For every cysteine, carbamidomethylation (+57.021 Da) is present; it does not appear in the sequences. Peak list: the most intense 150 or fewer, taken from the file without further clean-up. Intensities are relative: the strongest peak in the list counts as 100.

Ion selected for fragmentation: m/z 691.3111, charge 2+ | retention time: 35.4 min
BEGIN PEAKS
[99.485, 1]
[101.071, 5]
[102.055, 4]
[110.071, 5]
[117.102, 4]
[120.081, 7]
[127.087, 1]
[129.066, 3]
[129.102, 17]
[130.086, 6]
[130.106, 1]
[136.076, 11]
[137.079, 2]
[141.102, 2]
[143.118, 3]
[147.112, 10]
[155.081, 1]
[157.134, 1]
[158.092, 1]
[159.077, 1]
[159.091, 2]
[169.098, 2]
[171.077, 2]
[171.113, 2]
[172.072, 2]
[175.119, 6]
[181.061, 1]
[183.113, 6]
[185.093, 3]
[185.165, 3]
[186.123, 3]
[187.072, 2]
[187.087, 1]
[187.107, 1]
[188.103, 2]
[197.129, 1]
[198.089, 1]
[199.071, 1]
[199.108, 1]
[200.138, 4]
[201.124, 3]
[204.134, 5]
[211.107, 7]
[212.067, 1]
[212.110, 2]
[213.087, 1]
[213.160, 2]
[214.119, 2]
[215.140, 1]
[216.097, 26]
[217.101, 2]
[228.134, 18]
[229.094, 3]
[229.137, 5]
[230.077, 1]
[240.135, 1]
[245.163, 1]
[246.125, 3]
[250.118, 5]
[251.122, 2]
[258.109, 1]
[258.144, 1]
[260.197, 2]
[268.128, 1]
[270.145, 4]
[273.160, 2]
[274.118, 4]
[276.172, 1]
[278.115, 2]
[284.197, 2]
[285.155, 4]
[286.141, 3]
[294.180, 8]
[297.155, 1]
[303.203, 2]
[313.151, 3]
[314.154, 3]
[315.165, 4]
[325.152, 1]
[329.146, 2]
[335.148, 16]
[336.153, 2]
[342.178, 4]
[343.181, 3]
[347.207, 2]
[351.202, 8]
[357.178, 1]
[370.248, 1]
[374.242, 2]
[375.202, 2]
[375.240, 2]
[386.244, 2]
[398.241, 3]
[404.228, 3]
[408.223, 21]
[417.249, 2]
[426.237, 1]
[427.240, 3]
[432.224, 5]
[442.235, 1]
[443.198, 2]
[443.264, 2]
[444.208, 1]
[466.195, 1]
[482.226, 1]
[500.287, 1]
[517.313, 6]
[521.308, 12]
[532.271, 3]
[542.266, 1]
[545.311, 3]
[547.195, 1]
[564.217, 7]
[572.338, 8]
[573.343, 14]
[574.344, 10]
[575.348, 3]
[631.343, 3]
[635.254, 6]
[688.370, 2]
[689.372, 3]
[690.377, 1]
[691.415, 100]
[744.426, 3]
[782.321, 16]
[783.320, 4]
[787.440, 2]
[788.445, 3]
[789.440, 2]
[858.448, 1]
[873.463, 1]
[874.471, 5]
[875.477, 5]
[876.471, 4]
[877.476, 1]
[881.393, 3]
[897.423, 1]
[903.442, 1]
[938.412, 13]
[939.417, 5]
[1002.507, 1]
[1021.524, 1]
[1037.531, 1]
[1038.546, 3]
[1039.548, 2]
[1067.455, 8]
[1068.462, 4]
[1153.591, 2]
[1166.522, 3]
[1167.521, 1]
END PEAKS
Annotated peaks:
175.119 → y1 +R
335.148 → y2 +C
564.217 → y5 +GGD
635.254 → y6 +A
782.321 → y7 +F
881.393 → y8 +V
938.412 → y9 +G
1067.455 → y10 +E
1166.522 → y11 +V
216.097 → b2 +TN
315.165 → b3 +V
444.208 → b4 +E
158.092 → y1-NH3
547.195 → y5-NH3
198.089 → b2-H2O
199.071 → b2-NH3
297.155 → b3-H2O
188.103 → a2
230.077 → internal GGD
268.128 → internal VEG-H2O
286.141 → internal VEG
375.202 → internal GVFA
102.055 → immonium E
120.081 → immonium F
217.101 → b2 isotope
336.153 → y2 isotope
783.320 → y7 isotope
939.417 → y9 isotope
1068.462 → y10 isotope
1167.521 → y11 isotope
Sequence: TNVEGVFAGGDCR [99%]
Theoretical neutral mass: 1380.6092 Da; Explained intensity: 24%; Bond coverage: 9 of 12; From protein: FAD/NAD(P)-binding domain-containing protein (PTTT1_LOCUS10684, A0A8J9TGN5); Location: 186-198; Species: Phaeodactylum tricornutum; Order taken from the database: T1-N2, G9-D11

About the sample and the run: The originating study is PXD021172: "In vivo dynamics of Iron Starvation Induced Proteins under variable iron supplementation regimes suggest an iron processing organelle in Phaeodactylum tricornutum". The sample material stems from Phaeodactylum tricornutum. The sample: material: cells. Protease for the digest: trypsin. The measurements were made on Q Exactive Plus.